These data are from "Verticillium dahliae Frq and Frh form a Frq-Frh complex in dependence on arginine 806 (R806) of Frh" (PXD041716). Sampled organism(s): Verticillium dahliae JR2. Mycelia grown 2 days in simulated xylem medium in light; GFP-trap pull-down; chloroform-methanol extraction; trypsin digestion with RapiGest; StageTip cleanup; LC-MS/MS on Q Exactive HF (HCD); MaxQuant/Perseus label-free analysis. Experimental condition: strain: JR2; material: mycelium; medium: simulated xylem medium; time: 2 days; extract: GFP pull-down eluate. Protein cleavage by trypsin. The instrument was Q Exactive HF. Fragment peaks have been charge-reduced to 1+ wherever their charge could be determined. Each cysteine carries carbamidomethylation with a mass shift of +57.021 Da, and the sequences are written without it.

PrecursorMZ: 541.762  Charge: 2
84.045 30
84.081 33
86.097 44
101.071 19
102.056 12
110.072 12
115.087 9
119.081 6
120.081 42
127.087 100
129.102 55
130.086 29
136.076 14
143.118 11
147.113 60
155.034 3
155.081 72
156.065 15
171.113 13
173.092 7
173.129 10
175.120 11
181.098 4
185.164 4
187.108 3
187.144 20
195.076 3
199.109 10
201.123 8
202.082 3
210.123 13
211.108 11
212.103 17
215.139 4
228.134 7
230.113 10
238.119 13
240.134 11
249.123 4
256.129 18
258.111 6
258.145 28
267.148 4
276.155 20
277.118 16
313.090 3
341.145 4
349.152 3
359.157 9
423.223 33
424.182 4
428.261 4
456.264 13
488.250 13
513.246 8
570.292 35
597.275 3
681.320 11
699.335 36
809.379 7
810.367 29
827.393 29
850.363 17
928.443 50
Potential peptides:
1) GPTQEFFEK	confident, 99%
PTMs: none
Elemental formula: C50H71N11O16
Calculated mass: 1081.5080 Da
Cleavages seen: 8 of 8
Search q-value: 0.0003
Protein match: UDP-N-acetylglucosamine diphosphorylase (BJF96_g807, A0A2J8F5S4)
Protein positions: 198-206
Taxon: Verticillium dahliae
Measured neutral mass: 1081.509 Da
Residues the ladder does not order: none
Assignments: 127.087 a2 | 155.081 b2 | 147.113 y1 | 129.102 y1-18 | 928.443 y7 | 120.081 Imm-F | 699.335 y5 | 570.292 y4 | 84.081 Imm-K-17 | 423.223 y3 | 84.045 Imm-E-18 | 130.086 y1-17 | 810.367 y6-17 | 827.393 y6 | 258.145 y2-18 | 276.155 y2 | 101.071 Imm-Q | 256.129 b3 | 212.103 internal TQ-18 | 277.118 internal EF | 238.119 b3-18 | 171.113 internal PT-28 | 102.056 Imm-E | 681.320 y5-18 | 230.113 internal TQ | 199.109 internal PT | 359.157 internal TQE | 513.246 y8^2+ | 228.134 a3 | 809.379 y6-18 | 249.123 internal EF-28 | 181.098 internal PT-18 | 341.145 internal TQE-18